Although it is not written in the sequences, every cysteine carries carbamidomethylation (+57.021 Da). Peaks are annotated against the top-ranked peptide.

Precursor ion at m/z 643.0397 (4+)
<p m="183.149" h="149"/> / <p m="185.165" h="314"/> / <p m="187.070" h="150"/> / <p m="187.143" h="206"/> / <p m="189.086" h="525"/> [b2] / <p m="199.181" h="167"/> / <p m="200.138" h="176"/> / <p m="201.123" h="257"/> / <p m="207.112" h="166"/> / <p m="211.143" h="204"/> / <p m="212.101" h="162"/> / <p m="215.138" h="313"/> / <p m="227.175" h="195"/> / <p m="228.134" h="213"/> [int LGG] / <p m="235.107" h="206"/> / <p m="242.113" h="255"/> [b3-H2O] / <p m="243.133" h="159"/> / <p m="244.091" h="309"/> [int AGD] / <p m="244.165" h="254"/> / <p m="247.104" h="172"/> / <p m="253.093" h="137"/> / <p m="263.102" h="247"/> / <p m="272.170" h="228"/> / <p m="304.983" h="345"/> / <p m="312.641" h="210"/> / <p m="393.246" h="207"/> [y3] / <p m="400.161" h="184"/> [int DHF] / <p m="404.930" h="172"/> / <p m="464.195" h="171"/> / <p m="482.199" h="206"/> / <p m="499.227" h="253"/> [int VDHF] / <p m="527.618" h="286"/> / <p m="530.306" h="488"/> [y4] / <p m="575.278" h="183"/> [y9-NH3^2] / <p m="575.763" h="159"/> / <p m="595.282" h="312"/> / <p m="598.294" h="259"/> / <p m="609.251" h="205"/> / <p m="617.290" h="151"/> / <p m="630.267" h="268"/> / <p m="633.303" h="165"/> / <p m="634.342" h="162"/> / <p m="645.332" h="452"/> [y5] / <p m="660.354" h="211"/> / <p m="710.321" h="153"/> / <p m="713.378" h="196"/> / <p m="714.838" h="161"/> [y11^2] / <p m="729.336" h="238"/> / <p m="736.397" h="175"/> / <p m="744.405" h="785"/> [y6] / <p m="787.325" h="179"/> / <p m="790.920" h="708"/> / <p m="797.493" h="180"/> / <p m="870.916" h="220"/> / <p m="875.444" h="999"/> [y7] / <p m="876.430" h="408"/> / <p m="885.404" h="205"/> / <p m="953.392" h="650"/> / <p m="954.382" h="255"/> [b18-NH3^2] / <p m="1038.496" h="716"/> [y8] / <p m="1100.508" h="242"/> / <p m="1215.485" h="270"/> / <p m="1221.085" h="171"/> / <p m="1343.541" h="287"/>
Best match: STAGDTHLGGEDFDQYMVDHFVK
Match probability: 90%
Calculated monoisotopic mass: 2568.1227 Da
Share of listed intensity explained: 34%
Bond coverage: 8 of 22
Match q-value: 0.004
Precursor neutral mass: 2568.130 Da
Stretches of unproven order: S1-T2, A3-D12, F13-Q15, F21-K23

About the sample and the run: The proteins were cleaved with trypsin. The instrument in this experiment was Q Exactive HF-X; ions were fragmented by HCD.